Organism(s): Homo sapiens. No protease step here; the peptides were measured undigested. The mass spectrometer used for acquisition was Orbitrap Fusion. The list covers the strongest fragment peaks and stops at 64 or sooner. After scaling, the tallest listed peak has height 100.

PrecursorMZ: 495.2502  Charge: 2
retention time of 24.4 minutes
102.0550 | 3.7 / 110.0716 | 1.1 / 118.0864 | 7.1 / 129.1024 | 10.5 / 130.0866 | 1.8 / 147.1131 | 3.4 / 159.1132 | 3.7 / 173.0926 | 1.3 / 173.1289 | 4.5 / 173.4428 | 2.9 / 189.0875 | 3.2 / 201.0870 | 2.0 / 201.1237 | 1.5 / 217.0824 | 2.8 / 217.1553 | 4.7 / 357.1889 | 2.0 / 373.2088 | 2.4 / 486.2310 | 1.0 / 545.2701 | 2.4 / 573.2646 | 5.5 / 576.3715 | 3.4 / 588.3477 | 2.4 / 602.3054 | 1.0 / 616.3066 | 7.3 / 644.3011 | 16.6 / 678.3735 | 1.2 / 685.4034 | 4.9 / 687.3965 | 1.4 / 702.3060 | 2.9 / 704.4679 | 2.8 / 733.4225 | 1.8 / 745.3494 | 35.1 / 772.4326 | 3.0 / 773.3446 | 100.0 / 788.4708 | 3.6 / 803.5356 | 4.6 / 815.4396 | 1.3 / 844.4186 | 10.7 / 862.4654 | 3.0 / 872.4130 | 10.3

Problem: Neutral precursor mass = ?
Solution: It comes to 988.486 Da, via (m/z − 1.00728) × 2.

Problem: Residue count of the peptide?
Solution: Number of residues: 9.

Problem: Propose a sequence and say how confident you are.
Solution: AERESAEVV
Estimated probability: 0.99

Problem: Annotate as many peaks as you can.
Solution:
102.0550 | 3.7 immonium E / 110.0716 | 1.1 ? / 118.0864 | 7.1 y1 / 129.1024 | 10.5 ? / 130.0866 | 1.8 ? / 147.1131 | 3.4 ? / 159.1132 | 3.7 ? / 173.0926 | 1.3 a2 / 173.1289 | 4.5 ? / 173.4428 | 2.9 ? / 189.0875 | 3.2 ES-CO internal / 201.0870 | 2.0 b2 / 201.1237 | 1.5 ? / 217.0824 | 2.8 ES internal / 217.1553 | 4.7 y2 / 357.1889 | 2.0 b3 / 373.2088 | 2.4 ? / 486.2310 | 1.0 b4 / 545.2701 | 2.4 a5 / 573.2646 | 5.5 b5 / 576.3715 | 3.4 ? / 588.3477 | 2.4 ? / 602.3054 | 1.0 ? / 616.3066 | 7.3 a6 / 644.3011 | 16.6 b6 / 678.3735 | 1.2 ? / 685.4034 | 4.9 ? / 687.3965 | 1.4 ? / 702.3060 | 2.9 ? / 704.4679 | 2.8 ? / 733.4225 | 1.8 ? / 745.3494 | 35.1 a7 / 772.4326 | 3.0 ? / 773.3446 | 100.0 b7 / 788.4708 | 3.6 ? / 803.5356 | 4.6 ? / 815.4396 | 1.3 ? / 844.4186 | 10.7 a8 / 862.4654 | 3.0 ? / 872.4130 | 10.3 b8